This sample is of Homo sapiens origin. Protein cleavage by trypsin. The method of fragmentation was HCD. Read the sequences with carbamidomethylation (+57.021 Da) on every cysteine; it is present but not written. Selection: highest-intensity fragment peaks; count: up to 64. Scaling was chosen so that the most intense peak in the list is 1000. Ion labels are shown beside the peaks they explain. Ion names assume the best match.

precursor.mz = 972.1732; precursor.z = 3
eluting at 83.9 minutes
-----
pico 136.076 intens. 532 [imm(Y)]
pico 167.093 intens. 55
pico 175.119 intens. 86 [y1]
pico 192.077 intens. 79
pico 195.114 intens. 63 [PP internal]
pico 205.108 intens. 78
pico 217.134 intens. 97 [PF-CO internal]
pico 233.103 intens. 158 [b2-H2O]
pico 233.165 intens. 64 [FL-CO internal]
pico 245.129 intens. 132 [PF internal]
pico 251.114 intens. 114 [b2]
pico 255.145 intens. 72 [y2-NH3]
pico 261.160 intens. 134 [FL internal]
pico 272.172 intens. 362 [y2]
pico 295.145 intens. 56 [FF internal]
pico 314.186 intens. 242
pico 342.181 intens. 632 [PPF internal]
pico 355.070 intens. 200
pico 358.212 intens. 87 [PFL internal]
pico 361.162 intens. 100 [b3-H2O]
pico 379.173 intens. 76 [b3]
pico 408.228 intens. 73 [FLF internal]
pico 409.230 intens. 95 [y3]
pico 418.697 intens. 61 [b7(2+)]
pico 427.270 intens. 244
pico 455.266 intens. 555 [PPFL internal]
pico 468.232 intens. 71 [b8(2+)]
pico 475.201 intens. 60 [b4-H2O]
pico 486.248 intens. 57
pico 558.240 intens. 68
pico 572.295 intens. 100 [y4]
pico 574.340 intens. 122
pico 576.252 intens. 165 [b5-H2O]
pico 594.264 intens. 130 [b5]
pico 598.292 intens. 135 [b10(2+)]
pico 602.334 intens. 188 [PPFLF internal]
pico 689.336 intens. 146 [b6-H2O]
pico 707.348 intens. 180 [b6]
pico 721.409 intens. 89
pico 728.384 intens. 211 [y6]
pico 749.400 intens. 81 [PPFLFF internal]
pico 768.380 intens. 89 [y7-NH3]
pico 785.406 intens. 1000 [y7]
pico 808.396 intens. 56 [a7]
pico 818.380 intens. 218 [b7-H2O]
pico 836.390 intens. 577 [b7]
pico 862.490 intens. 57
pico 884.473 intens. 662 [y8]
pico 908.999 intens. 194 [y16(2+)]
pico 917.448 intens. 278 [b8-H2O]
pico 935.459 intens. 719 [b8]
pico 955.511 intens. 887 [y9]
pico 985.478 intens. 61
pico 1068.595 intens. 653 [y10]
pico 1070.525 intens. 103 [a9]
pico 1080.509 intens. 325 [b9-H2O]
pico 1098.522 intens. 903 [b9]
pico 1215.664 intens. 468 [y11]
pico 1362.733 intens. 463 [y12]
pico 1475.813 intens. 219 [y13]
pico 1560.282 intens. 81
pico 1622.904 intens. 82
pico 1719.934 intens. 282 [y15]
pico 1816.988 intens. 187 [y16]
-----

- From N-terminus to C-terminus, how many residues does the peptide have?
  It has 25 residues.

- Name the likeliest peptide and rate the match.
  {"(ac)-AHQNTLEVYPPFLFFLAVGGVYHPR": "firm, 99%"}

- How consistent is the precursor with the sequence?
  Referenced to the computed m/z of 972.1728, the error is +0.4 ppm.

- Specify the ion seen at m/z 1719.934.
  That's y15 at m/z 1719.934, in other words the last 15 residues (PFLFFLAVGGVYHPR), charge 1+.

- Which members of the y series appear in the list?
  y1, y2, y3, y4, y6, y7, y8, y9, y10, y11, y12, y13, y15 and y16.

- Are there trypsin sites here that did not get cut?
  None.